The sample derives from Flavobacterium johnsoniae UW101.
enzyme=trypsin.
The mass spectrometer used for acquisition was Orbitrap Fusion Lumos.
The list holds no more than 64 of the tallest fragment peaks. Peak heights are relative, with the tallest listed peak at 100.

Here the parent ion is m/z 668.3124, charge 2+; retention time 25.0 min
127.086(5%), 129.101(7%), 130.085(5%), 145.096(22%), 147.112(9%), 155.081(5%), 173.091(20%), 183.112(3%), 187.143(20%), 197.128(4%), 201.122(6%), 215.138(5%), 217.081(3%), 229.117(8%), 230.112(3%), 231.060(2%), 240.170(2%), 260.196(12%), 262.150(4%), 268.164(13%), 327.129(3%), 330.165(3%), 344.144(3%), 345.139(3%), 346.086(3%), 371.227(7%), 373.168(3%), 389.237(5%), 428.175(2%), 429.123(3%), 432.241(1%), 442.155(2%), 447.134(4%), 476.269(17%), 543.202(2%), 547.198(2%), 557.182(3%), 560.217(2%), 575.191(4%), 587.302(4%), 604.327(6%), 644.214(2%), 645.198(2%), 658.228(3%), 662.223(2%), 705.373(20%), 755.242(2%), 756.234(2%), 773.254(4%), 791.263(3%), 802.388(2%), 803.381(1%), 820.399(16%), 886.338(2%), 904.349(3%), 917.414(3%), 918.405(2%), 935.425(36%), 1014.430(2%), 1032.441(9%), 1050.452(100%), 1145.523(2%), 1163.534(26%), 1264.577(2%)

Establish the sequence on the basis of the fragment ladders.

The precursor sits at m/z 668.3124 with charge 2+, so the neutral mass is 1334.610 Da.

Starting from water plus a proton (19.018), the y series reads from the C-terminus:
y1 147.112: +128.094 = K
y2 260.196: +113.084 = L/I
y3 389.237: +129.041 = E
y4 476.269: +87.032 = S
y5 604.327: +128.058 = Q
y6 705.373: +101.046 = T
y7 820.399: +115.026 = D
y8 935.425: +115.026 = D
y9 1050.452: +115.027 = D
y10 1163.534: +113.082 = L/I
y11 1264.577: +101.043 = T
Remaining mass between the last y ion and MH+: 71.04 = A

Match = ATIDDDTQSELK, mass (calc.) = 1334.620 Da. The ladders do not distinguish L from I.

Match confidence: high, 99%
Fragment assignments: 129.101 = y_1-18, 130.085 = y_1-17, 145.096 = a_2, 147.112 = y_1, 155.081 = b_2-18, 173.091 = b_2, 187.143 = int(TI-28), 197.128 = int(TI-18), 201.122 = int(ID-28), 215.138 = int(TI), 217.081 = int(DT), 229.117 = int(ID), 230.112 = int(TQ), 231.060 = int(DD), 260.196 = y_2, 268.164 = b_3-18, 327.129 = int(DTQ-18), 330.165 = int(TID), 344.144 = int(IDD), 345.139 = int(DTQ), 346.086 = int(DDD), 371.227 = y_3-18, 389.237 = y_3, 447.134 = int(DDDT), 476.269 = y_4, 587.302 = y_5-17, 604.327 = y_5, 705.373 = y_6, 802.388 = y_7-18, 803.381 = y_7-17, 820.399 = y_7, 917.414 = y_8-18, 918.405 = y_8-17, 935.425 = y_8, 1032.441 = y_9-18, 1050.452 = y_9, 1145.523 = y_10-18, 1163.534 = y_10, 1264.577 = y_11